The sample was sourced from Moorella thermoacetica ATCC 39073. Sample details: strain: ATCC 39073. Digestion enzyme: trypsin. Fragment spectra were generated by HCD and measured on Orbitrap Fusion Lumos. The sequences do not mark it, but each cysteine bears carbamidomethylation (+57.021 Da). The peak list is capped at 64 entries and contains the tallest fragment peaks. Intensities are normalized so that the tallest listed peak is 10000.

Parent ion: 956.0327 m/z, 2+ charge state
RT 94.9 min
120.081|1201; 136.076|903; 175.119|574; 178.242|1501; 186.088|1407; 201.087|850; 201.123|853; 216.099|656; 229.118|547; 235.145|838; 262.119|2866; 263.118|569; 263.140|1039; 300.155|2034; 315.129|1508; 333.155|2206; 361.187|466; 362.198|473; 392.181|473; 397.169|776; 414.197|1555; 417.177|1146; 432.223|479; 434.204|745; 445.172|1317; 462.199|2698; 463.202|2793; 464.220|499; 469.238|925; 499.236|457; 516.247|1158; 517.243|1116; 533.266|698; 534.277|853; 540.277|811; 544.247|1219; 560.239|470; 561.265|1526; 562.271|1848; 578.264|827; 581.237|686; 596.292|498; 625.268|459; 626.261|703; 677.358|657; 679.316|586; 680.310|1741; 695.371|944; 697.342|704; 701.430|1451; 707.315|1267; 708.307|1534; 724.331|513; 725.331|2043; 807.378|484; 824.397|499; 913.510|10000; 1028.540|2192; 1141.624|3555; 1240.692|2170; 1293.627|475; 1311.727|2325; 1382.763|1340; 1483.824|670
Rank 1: ISLNTAAVLDPDLVATAAR (prob. 0.99)
PTMs: none
Chemical formula: C83H143N23O28
Monoisotopic mass: 1910.0473 Da
Precursor error: +1.9 ppm
Share of listed intensity explained: 31%
Marked peaks: {"913.510": "y9", "1141.624": "y11", "1311.727": "y13", "1028.540": "y10", "1240.692": "y12", "701.430": "y7", "1382.763": "y14", "201.123": "b2", "1483.824": "y15", "175.119": "y1"}